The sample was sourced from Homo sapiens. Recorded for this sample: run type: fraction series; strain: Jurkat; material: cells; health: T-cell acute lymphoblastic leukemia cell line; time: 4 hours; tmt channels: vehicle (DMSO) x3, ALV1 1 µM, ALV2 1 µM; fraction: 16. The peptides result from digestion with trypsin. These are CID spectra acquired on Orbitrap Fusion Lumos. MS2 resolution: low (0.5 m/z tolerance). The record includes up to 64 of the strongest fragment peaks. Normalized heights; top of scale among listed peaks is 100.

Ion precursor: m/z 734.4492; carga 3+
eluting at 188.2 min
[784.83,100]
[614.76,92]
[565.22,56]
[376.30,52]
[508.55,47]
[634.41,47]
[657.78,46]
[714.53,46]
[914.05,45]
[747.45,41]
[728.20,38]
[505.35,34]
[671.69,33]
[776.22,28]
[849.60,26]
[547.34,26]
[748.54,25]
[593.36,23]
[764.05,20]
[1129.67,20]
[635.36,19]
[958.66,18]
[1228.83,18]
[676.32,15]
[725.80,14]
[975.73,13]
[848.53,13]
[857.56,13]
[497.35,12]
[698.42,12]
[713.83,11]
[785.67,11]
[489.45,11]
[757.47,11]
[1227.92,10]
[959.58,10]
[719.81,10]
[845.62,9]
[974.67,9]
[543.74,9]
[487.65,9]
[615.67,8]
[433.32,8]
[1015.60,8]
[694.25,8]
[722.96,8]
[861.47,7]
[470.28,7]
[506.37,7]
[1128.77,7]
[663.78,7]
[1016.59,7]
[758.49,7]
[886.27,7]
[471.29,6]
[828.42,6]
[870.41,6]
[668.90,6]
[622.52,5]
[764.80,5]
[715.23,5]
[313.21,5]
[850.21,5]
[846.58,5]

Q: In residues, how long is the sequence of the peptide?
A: 15 residues in total.

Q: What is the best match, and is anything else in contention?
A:
1. [TMT6plex]-LQNIFLGLVNIIEEK[TMT6plex], probability 99%

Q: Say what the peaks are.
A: 376.30: y1, 505.35: y2, 634.41: y3, 747.45: y4, 974.67: y6, 622.52: y9^2, 698.42: b4, 845.62: b5, 958.66: b6, 1015.60: b7, 508.55: b7^2, 1128.77: b8, 565.22: b8^2, 1227.92: b9, 614.76: b9^2, 671.69: b10^2, 728.20: b11^2, 784.83: b12^2, 828.42: b5-NH3, 506.37: y2 isotope, 635.36: y3 isotope, 748.54: y4 isotope, 846.58: b5 isotope, 959.58: b6 isotope

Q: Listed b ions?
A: b4, b5, b6, b7, b8, b9, b10, b11 and b12.

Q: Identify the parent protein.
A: U2 snRNP-associated SURP motif-containing protein (U2SURP, O15042), residues 671 to 685.